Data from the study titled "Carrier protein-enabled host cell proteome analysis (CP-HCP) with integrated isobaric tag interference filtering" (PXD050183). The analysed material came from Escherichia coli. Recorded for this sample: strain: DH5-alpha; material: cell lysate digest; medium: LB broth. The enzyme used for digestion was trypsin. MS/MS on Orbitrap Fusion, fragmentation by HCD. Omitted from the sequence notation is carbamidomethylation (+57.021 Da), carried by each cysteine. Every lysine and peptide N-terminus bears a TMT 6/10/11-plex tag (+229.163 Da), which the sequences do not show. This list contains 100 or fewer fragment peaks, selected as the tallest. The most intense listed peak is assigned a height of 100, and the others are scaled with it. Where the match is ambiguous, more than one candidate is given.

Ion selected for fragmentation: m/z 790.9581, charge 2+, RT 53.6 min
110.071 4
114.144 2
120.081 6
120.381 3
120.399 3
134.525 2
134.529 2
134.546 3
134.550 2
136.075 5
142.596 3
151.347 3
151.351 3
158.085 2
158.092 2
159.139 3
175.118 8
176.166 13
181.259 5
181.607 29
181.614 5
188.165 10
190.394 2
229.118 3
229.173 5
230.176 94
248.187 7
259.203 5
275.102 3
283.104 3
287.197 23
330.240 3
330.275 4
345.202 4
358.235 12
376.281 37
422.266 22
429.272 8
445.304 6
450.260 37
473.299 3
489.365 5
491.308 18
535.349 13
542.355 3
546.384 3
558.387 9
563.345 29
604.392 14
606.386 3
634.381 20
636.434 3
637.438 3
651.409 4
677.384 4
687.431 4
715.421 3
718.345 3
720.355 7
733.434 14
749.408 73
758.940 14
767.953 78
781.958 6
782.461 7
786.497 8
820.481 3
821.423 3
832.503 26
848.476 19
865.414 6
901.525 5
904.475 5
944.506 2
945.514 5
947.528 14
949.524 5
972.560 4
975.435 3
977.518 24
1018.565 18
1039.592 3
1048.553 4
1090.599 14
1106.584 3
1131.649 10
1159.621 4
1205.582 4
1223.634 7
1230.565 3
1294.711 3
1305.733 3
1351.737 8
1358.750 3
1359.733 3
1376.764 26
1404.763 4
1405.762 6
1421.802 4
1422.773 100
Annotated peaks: y1 = 376.281 | y2 = 491.308 | y3 = 604.392 | y4 = 733.434 | y5 = 832.503 | y6 = 947.528 | y7 = 1018.565 | y8 = 1131.649 | y9 = 1294.711 | b1 = 287.197 | b2 = 450.260 | b3 = 563.345 | b4 = 634.381 | b5 = 749.408 | b6 = 848.476 | b7 = 977.518 | b8 = 1090.599 | y2-H2O = 473.299 | y4-H2O = 715.421 | a1 = 259.203 | a2 = 422.266 | a3 = 535.349 | a4 = 606.386 | a6 = 820.481 | a7 = 949.524 | p-H2O++ = 781.958 | internal VE = 229.118 | imm. Y = 136.075 | p-H2O++ isotope = 782.461
Suggested sequence: GYLADVELS(fo)K (90%)
Modified residues: formylation on S9
Theoretical neutral mass: 1579.8863 Da
Error: +9.7 ppm
Backbone bonds with an ion: 9 of 9
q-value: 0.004
Source protein: ATP synthase subunit alpha (atpA, P0ABB2)
Location: 454-463
Protein's organism: Escherichia coli
Precursor neutral mass: 1579.902 Da